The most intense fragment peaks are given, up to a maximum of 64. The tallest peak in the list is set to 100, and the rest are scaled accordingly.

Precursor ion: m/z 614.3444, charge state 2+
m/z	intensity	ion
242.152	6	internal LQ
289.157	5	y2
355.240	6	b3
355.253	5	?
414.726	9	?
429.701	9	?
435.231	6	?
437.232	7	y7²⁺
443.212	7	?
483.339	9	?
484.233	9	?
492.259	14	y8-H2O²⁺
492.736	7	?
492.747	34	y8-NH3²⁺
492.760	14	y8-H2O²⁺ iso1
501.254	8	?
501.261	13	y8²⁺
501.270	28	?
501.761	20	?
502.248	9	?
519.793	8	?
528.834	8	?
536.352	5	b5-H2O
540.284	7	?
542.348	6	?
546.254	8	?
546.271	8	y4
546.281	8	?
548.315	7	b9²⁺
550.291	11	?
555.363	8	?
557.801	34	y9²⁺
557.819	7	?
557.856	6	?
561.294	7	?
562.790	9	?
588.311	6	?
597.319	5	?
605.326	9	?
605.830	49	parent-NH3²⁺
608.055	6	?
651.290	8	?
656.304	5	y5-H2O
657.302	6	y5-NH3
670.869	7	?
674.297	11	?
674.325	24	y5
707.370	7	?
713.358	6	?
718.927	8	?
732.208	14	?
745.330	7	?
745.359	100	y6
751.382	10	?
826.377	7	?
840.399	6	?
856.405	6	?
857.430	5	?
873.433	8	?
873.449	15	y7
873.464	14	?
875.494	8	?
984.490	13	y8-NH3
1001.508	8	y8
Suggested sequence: LLQKAQQERN
ID confidence: 99%
Modifications: none
Monoisotopic mass: 1226.6731 Da
Precursor mass error: +0.9 ppm
Matched intensity: 50%
Species: Mus musculus

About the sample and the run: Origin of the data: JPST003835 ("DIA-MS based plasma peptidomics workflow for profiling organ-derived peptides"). Sampled organism(s): Mus musculus. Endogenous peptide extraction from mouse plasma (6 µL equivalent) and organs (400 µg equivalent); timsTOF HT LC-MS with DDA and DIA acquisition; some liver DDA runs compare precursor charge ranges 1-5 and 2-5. Sample details: material: liver; extract: endogenous peptide extract. The analysis was done without digesting the sample with a protease. Mass spectrometer used: timsTOF HT.